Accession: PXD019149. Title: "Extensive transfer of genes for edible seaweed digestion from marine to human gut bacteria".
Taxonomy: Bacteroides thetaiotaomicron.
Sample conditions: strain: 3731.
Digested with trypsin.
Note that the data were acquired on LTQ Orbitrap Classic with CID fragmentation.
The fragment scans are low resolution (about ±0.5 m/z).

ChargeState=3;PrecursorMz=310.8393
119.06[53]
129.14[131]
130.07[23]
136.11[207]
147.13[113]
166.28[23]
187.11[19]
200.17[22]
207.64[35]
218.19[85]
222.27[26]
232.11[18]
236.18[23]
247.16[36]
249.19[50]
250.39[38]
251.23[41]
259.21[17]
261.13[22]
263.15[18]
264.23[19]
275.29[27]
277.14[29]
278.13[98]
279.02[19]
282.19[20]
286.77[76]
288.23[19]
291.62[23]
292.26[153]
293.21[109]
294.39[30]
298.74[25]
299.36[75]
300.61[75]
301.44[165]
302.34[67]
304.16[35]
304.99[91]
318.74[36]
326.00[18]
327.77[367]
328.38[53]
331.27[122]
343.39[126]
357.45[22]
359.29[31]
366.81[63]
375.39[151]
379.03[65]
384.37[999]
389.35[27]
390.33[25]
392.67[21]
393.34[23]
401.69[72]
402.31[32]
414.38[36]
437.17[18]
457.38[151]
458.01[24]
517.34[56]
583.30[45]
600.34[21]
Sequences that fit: {"YIHGEIAK": "99%"}
Mods: none; Matched intensity: 52%; Cleavages seen: 6 of 7; Neutral mass: 929.496 Da; Residues the ladder does not order: G4-E5
Peak annotations: y1-H2O (129.14) | immonium Y (136.11) | y1 (147.13) | y2 (218.19) | a2 (249.19) | b2 (277.14) | prec-H2O+++ (304.99) | y6++ (327.77) | y3 (331.27) | y7-H2O++ (375.39) | y7++ (384.37) | b3 (414.38) | y5 (517.34) | b5 (600.34)